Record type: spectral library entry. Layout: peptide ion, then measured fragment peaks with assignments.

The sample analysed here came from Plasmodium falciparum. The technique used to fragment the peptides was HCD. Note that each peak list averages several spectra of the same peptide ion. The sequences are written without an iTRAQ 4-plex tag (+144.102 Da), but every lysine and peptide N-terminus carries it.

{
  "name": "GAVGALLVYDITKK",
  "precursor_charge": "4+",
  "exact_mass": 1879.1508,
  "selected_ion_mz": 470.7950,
  "masses": [136.076,145.108,185.165,199.181,201.124,213.161,227.176,228.182,229.155,233.093,235.145,240.098,245.174,251.103,263.140,273.169,279.098,282.211,291.216,294.145,301.201,311.172,332.735,344.243,373.243,378.167,380.272,388.275,389.277,395.774,419.311,427.256,429.259,440.263,445.790,446.790,453.289,494.239,498.293,500.296,519.316,520.359,527.321,528.322,537.316,563.414,576.855,577.857,585.386,607.324,611.377,613.381,628.381,633.445,634.398,664.462,726.466,748.474,765.430,777.547,892.574,911.535,1010.604,1055.637],
  "heights": [32,3,12,2,3,4,2,2,2,2,10,3,3,3,3,8,6,4,18,3,3,4,16,8,2,5,2,8,63,2,4,3,42,2,4,40,2,3,6,100,2,4,11,76,3,8,4,32,9,2,4,64,2,7,7,14,14,5,2,6,9,10,4,4],
  "annotation": ["imm. Y","intact tag","internal LV-CO","internal LL-CO","","internal LV","internal LL","","","","internal VY-CO","","a2","internal YD-CO","internal VY","b2","internal YD","y2²⁺","y1","","","","y3²⁺","a3","","internal VYD","y4-H2O²⁺","","y4²⁺","","","","b4","","","y5²⁺","","","","b5","y6-H2O²⁺","","","y6²⁺","","y2","","y7²⁺","a6","","","b6","","","y8²⁺","y3","b7","","","y4","y5","","","y6"]
}
P(correct): 0.99

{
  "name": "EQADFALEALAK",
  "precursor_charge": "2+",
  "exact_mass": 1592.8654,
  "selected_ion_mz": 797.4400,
  "masses": [101.071,102.055,110.072,129.103,133.044,136.076,145.109,147.113,175.120,179.049,183.114,186.113,201.124,211.109,213.088,214.120,217.083,228.099,228.136,228.183,240.099,241.156,244.094,246.158,262.087,265.120,274.153,278.115,280.098,291.216,298.178,329.195,339.168,348.238,355.199,362.254,378.249,379.163,388.270,402.213,404.301,425.151,452.253,472.291,473.250,475.339,539.195,546.377,571.360,588.278,675.420,685.406,735.348,788.505,806.385,813.464,826.459,859.542,913.492,919.471,1006.613,1042.534,1048.507,1449.781],
  "heights": [14,15,32,18,7,74,37,10,14,31,8,10,9,8,7,7,10,8,8,8,7,24,9,19,9,13,30,9,55,100,76,23,61,9,76,45,15,14,9,21,13,13,21,23,21,19,12,26,13,61,23,8,25,13,37,8,8,13,10,11,11,17,9,8],
  "annotation": ["imm. Q","imm. E","","","","","intact tag","","","","","","","","","","","","","","","","","a1","","","b1","","","y1","","","","","","y2","","","","b2","","","","","b3","y3","","y4","","b4","y5","","b5","y6","b6","","","y7","","b7","y8","","b8",""]
}
P(correct): 0.99

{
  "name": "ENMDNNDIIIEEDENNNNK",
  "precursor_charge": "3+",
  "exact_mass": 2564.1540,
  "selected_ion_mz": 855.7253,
  "masses": [102.055,110.072,129.103,136.076,145.108,184.072,185.093,199.181,212.067,215.140,226.083,227.176,228.135,228.183,229.094,230.078,241.083,243.135,244.094,245.078,259.094,291.216,327.095,344.122,356.110,378.249,388.197,388.233,388.269,405.259,472.168,480.680,489.193,491.241,502.276,519.237,519.302,616.320,633.346,634.266,730.363,747.389,748.307,858.422,859.407,862.350,876.433,959.364,960.353,974.435,976.371,977.378,991.461,1062.473,1073.438,1090.463,1102.492,1103.481,1120.505,1203.547,1232.521,1249.549,1345.612,1362.632],
  "heights": [8,9,6,12,11,5,4,9,6,7,4,7,4,9,8,11,6,10,4,8,4,32,4,4,5,4,8,5,4,22,5,10,17,4,6,15,15,4,13,23,6,12,12,4,8,8,9,4,12,6,4,100,12,4,6,44,4,7,9,14,7,9,4,6],
  "annotation": ["imm. E","","","","intact tag","","","internal II-CO","","internal IE-CO","internal EN-H2O","internal II","","","internal NN","internal DN","internal EE-H2O","internal IE","internal EN","internal ED","internal EE","y1","","internal DNN","","","b2","y2-NH3","","y2","","","","a3","y3-NH3","b3","y3","y4-NH3","y4","b4","y5-NH3","y5","b5","y6-H2O","y6-NH3","b6","y6","b7-H2O","b7-NH3","y7-NH3","","b7","y7","a8","b8-NH3","b8","y8-H2O","y8-NH3","y8","b9","y9-NH3","y9","y10-NH3","y10"]
}
P(correct): 0.99